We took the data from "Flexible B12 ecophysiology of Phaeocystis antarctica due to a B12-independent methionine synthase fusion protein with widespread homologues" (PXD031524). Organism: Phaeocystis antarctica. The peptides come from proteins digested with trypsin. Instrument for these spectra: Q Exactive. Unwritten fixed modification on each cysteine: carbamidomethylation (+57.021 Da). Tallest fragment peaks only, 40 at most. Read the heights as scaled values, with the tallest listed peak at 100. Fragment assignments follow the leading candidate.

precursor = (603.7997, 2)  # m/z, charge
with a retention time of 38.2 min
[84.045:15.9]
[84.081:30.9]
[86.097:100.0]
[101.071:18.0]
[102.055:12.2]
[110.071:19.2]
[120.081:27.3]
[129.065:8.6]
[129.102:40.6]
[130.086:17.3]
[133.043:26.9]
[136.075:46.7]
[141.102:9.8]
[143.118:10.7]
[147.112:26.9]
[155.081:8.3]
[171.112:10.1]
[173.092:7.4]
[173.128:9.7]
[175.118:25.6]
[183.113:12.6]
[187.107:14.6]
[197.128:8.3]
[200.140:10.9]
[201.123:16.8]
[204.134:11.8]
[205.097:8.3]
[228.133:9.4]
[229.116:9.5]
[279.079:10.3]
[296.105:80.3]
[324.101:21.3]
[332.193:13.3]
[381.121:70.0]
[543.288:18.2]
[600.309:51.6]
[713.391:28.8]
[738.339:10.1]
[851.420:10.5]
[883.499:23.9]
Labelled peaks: 147.112 y1 +K, 204.134 y2 +G, 332.193 y4 +GA, 543.288 y6 +PN, 600.309 y7 +G, 713.391 y8 +I, 883.499 y10 +GL, 324.101 b2 +CY, 381.121 b3 +G, 129.102 y1-H2O, 130.086 y1-NH3, 187.107 y2-NH3, 133.043 a1, 296.105 a2, 101.071 internal-GA-CO, 129.065 internal-GA, 143.118 internal-GL-CO, 155.081 internal-GP, 171.112 internal-GL, 84.081 imm(K-NH3), 86.097 imm(L/I), 136.075 imm(Y)
Hits: {"CYGLIGPNGAGK": 0.99}
PTMs: only the fixed ones
Calculated monoisotopic mass: 1205.5863 Da
Precursor mass error: -1.2 ppm
Explained intensity: 74%
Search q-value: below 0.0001
Residues whose order the peaks leave open: C1-Y2, P7-N8, G9-A10